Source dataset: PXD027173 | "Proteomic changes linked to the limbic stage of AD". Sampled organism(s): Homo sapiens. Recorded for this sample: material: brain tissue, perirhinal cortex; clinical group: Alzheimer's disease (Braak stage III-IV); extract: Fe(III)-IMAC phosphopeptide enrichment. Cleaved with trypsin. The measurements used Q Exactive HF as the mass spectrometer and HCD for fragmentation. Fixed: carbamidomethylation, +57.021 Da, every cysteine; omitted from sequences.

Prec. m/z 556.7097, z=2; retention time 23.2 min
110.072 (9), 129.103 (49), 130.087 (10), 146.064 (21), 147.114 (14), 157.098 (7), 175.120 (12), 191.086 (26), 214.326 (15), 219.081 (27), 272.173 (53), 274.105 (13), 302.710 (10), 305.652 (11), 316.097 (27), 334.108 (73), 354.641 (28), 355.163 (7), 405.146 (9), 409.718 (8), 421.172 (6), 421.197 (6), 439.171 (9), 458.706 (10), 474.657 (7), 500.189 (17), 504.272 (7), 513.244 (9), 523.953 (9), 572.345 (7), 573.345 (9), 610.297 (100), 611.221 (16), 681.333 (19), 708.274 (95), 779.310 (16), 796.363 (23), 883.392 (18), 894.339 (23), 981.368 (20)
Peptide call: MSDAPGDS[Phospho]PR
Confidence in the match: 0.99
Monoisotopic mass: 1111.4005 Da | Backbone bonds with an ion: 8 of 9 | Organism: Homo sapiens | Measured neutral mass: 1111.405 Da | Peptide ends: one end was not made by the enzyme
Fragment assignments: 175.120: y_1; 191.086: a_2; 219.081: b_2; 272.173: y_2; 274.105: internal-SDA; 305.652: y_6-H3PO4^2+; 316.097: b_3-H2O; 334.108: b_3; 354.641: y_6^2+; 405.146: b_4; 439.171: y_3; 513.244: y_5-H3PO4; 610.297: y_6-H3PO4; 611.221: y_5; 681.333: y_7-H3PO4; 708.274: y_6; 779.310: y_7; 796.363: y_8-H3PO4; 883.392: y_9-H3PO4; 894.339: y_8; 981.368: y_9